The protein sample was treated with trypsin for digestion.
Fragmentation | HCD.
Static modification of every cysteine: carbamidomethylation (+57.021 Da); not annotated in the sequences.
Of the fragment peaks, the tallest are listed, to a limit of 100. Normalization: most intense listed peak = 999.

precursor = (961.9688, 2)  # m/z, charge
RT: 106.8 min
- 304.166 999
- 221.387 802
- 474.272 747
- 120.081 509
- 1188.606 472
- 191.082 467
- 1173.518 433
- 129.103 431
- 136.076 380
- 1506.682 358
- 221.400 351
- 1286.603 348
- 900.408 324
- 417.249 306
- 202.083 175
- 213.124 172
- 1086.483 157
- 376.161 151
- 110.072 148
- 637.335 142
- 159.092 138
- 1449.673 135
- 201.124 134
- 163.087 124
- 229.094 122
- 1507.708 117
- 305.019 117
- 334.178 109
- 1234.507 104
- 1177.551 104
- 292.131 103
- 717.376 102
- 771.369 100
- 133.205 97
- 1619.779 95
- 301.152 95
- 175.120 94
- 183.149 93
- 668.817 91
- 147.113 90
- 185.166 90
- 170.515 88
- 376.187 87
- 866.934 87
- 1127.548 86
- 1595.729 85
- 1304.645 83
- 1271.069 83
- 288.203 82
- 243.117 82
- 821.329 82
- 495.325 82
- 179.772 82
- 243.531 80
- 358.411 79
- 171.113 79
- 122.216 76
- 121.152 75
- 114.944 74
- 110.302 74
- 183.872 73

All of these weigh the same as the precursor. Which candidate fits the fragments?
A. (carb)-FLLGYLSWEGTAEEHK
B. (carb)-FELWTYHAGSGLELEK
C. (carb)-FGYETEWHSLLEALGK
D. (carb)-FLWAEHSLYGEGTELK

Selected: A, (carb)-FLLGYLSWEGTAEEHK.

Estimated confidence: 99%
Annotation: immonium H at 110.072, immonium F at 120.081, y1-H2O at 129.103, immonium Y at 136.076, y1 at 147.113, immonium W at 159.092, a1 at 163.087, LG internal at 171.113, b1 at 191.082, LS internal at 201.124, b2 at 304.166, LGY internal at 334.178, b3 at 417.249, b4 at 474.272, b5 at 637.335, y7 at 771.369, y15 2+ at 866.934, y8 at 900.408, y9 at 1086.483, y10 at 1173.518, y11 at 1286.603, y12 at 1449.673, y13 at 1506.682, y14 at 1619.779